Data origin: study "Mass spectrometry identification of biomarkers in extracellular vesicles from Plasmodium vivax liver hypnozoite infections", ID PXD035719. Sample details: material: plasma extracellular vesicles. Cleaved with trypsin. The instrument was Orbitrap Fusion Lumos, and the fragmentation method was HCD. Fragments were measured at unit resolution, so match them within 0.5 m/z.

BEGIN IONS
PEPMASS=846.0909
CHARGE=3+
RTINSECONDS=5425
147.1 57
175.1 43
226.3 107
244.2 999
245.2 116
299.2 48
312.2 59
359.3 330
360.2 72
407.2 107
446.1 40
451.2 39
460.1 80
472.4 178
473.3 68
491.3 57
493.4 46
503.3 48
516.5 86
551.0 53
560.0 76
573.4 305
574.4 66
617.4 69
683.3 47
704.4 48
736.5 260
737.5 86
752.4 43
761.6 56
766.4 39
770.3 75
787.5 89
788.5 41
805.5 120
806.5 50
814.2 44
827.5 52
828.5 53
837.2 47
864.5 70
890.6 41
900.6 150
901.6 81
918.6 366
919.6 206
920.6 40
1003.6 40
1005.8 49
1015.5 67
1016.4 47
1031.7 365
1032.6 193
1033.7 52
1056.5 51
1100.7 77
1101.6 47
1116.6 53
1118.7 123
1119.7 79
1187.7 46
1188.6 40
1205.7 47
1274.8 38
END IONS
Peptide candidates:
1) GLVHPLSTLISSSQTC[+47.9847]QYTLDPK 90%
Elemental formula: C109H178N28O39S; Backbone bonds with an ion: 17 of 22; Precursor neutral mass: 2535.251 Da; Order taken from the database: G1-H4, P5-L6, S13-Q14
Peaks accounted for:
244.2,y2
918.6,b9
1031.7,b10
359.3,y3
573.4,y5
736.5,y6
919.6,b9 iso1
1032.6,b10 iso1
472.4,y4
900.6,b9-H2O
1118.7,b11
805.5,b8
407.2,b4
226.3,y2-H2O
787.5,b8-H2O
516.5,b10(2+)
737.5,y6 iso1
901.6,b9-H2O iso1
460.1,b9(2+)
1119.7,b11 iso1
1100.7,b11-H2O
560.0,b11(2+)
360.2,y3 iso1
864.5,y7
617.4,b6
473.3,y4 iso1
1015.5,y8
574.4,y5 iso1
147.1,y1
761.6,b15(2+)
1116.6,y9
806.5,b8 iso1
704.4,b7
1101.6,b11-H2O iso1
837.2,b16(2+)
1016.4,y8 iso1
1205.7,b12
1187.7,b12-H2O
890.6,a9
788.5,b8-H2O iso1
1188.6,b12-H2O iso1
1274.8,b13-H2O